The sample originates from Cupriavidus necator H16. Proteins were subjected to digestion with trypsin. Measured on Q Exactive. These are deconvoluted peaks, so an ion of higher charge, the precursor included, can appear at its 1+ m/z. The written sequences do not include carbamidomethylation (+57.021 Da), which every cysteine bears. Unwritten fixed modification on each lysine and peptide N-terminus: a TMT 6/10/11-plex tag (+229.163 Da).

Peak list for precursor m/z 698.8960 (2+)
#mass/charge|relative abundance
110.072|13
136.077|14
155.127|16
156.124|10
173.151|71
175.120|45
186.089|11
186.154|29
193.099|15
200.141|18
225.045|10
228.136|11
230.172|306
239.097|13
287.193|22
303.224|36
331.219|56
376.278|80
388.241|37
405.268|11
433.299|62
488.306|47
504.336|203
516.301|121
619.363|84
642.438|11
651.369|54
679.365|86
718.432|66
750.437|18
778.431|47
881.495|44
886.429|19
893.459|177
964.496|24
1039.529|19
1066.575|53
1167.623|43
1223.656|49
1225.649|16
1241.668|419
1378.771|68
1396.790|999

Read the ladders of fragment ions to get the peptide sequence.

The precursor is at m/z 698.8960, its charge is 2+, and its neutral mass is 1395.777 Da.

y series | from C-terminus | start H2O + H+ (19.018):
y1 376.278: +357.260 = K(+229.16)
y2 433.299: +57.021 = G
y3 504.336: +71.037 = A
y4 619.363: +115.027 = D
y5 718.432: +99.069 = V
y6 881.495: +163.063 = Y
y8 1066.575: +185.080 = a gap that fits A + N, or G + Q (order open)
What is left from the last y ion to MH+: 330.21 = T with the terminal +229.16

b fragments, read from the N-terminus, starting with one proton (1.007):
b1 331.219: +330.212 = T with the terminal +229.16
b2 388.241: +57.022 = G
b3 516.301: +128.060 = Q
b4 679.365: +163.064 = Y
b5 778.431: +99.066 = V
b6 893.459: +115.028 = D
b7 964.496: +71.037 = A
From the last b ion up to MH+ less water: 414.28 = a gap that fits G + K(+229.16) (order open)

The matching peptide is TGQYVDAGK; 1395.776 Da is its calculated mass.

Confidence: firm
Assigned peaks: {"376.278": "y1", "433.299": "y2", "504.336": "y3", "619.363": "y4", "718.432": "y5", "881.495": "y6", "1066.575": "y8", "331.219": "b1", "388.241": "b2", "516.301": "b3", "679.365": "b4", "778.431": "b5", "893.459": "b6", "964.496": "b7", "303.224": "a1", "488.306": "a3", "651.369": "a4", "750.437": "a5", "1396.790": "prec", "136.077": "immonium Y", "230.172": "intact tag"}